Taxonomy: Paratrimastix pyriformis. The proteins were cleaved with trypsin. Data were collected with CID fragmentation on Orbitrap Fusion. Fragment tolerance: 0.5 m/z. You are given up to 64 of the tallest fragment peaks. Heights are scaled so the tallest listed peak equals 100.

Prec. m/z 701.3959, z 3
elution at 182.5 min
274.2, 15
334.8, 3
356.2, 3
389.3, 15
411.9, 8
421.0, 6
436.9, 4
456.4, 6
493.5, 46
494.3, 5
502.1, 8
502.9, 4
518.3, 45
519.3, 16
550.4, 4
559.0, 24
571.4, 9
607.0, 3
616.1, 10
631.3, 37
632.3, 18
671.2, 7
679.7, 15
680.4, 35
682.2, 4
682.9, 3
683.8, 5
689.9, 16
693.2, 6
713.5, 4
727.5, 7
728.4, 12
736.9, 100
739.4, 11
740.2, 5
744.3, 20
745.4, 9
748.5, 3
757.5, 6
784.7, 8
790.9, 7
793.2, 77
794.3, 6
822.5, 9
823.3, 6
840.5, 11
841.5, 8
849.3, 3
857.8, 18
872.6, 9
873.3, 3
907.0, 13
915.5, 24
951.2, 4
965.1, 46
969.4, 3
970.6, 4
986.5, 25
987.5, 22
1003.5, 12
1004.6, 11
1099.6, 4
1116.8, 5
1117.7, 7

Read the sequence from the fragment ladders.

With a charge of 3+, the precursor at m/z 701.3959 amounts to 2101.166 Da as a neutral molecule.

y series, read from the C-terminus, beginning at water plus a proton (19.018):
y2 274.2: +255.2 = a gap consistent with R + V
y3 389.3: +115.1 = D
y4 518.3: +129.0 = E
y5 631.3: +113.0 = L/I
y6 744.3: +113.0 = L/I
y7 872.6: +128.3 = Q
y8 986.5: +113.9 = N
y9 1099.6: +113.1 = L/I
Interval from the last y ion to the full peptide (MH+): 1002.6 = an unassigned stretch

b ions, from the N-terminus, starting at a proton (1.007):
b2 456.4: +455.4 = a gap consistent with E + P, or L/I + L/I, after taking off the terminal +229.16
b3 571.4: +115.0 = D
b5 739.4: +168.0 = a gap consistent with A + P
b6 840.5: +101.1 = T
b7 1003.5: +163.0 = Y

Sequence with mass gaps: [455.4 Da]D[168.0 Da]TYLNQLLED[255.2 Da]. Each L may be isoleucine.

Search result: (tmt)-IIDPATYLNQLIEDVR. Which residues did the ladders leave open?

- (tmt)-II: calculated 455.331, observed 455.4
- PA: calculated 168.090, observed 168.0
- VR: calculated 255.170, observed 255.2
Calculated mass 2101.162 Da; observed 2101.166 Da.

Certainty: very high, 99%
Labelled peaks: 274.2 -> y_2, 389.3 -> y_3, 436.9 -> y_7++, 456.4 -> b_2, 493.5 -> y_8++, 518.3 -> y_4, 519.3 -> y_4 13C, 559.0 -> b_8++, 571.4 -> b_3, 616.1 -> b_9++, 631.3 -> y_5, 632.3 -> y_5 13C, 680.4 -> b_10++, 682.2 -> y_11++, 736.9 -> b_11++, 739.4 -> b_5, 740.2 -> b_5 13C, 744.3 -> y_6, 745.4 -> y_6 13C, 793.2 -> b_12++, 822.5 -> b_6-H2O, 840.5 -> b_6, 841.5 -> b_6 13C, 857.8 -> b_13++, 872.6 -> y_7, 986.5 -> y_8, 1003.5 -> b_7, 1099.6 -> y_9